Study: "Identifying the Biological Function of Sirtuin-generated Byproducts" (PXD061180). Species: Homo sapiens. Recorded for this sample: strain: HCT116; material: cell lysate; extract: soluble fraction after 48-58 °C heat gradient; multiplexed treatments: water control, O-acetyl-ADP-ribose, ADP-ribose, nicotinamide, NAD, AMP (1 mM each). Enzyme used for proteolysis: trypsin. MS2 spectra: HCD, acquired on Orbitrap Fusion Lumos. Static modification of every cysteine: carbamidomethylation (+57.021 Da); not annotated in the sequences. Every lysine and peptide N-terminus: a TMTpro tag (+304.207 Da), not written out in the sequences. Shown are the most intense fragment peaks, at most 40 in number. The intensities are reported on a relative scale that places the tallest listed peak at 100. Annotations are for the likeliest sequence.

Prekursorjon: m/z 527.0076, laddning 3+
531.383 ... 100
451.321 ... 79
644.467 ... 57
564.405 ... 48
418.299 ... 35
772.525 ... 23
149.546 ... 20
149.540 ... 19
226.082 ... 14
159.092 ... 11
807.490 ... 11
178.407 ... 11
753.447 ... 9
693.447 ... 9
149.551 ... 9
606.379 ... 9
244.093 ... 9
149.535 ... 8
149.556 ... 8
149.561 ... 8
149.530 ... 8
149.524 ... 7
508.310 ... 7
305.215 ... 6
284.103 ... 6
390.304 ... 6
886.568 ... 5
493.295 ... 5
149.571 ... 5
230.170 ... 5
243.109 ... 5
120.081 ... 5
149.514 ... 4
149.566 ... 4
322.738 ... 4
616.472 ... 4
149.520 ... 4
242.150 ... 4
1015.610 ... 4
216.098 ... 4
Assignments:
| m/z | ion |
|---|---|
| 451.321 | y1 +K |
| 564.405 | y2 +L |
| 693.447 | y3 +E |
| 807.490 | y4 +N |
| 418.299 | b1 +L |
| 531.383 | b2 +L |
| 644.467 | b3 +L |
| 772.525 | b4 +Q |
| 886.568 | b5 +N |
| 1015.610 | b6 +E |
| 390.304 | a1 |
| 616.472 | a3 |
| 216.098 | internal NE-28 |
| 226.082 | internal NE-18 |
| 242.150 | internal LQ |
| 243.109 | internal QN |
| 244.093 | internal NE |
| 305.215 | tag ion |
ID: LLLQNELK
P(correct): 99%
Mass error: +0.5 ppm
Cleavages seen: 7 of 7
From protein: Rho-associated protein kinase 1 (ROCK1, Q13464)
Location: 784-791
Species: Homo sapiens